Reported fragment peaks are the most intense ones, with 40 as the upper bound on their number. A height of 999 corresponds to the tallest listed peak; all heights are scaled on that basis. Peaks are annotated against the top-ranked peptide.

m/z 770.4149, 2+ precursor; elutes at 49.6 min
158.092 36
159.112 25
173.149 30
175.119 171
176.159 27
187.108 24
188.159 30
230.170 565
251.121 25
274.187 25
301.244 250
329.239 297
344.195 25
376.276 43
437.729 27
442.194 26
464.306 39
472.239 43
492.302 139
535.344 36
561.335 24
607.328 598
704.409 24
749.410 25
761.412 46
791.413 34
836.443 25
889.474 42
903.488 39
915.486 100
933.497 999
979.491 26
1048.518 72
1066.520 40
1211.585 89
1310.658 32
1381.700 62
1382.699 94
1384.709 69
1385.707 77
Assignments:
mz,ion
175.119,y1
274.187,y2
561.335,y5
749.410,y7
836.443,y8
933.497,y9
1048.518,y10
1211.585,y11
329.239,b1
492.302,b2
607.328,b3
791.413,b5
979.491,b7
1066.520,b8
158.092,y1-NH3
344.195,y3-NH3
915.486,y9-H2O
301.244,a1
464.306,a2
761.412,parent-H2O++
159.112,internal-SV-CO
187.108,internal-SV
230.170,tag ion
Assignment: [+229.1629]-VYDPSTSSLSVR
How sure: 0.99
Modified residues: a TMT 6/10/11-plex tag on the N-terminus
Molecular formula: C64[13C]4H111N16[15N]O23
Monoisotopic mass: 1538.8143 Da
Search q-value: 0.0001
Source protein: Collagen alpha-1(XII) chain (Col12a1, Q60847)
Location: 1854-1865
Species: Mus musculus
Observed mass: 1538.815 Da
Residues the ladder does not order: T6-S7, L9-S10

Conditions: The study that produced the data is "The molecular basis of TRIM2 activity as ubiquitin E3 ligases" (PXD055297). Organisms in this study: Homo sapiens and Mus musculus. Experimental condition: method: TMT isobaric labelling, high pH reversed-phase fractionation, nanoLC-MS/MS DDA; fraction: fraction 11. Digestion of the proteins employed trypsin. The data were collected using HCD fragmentation.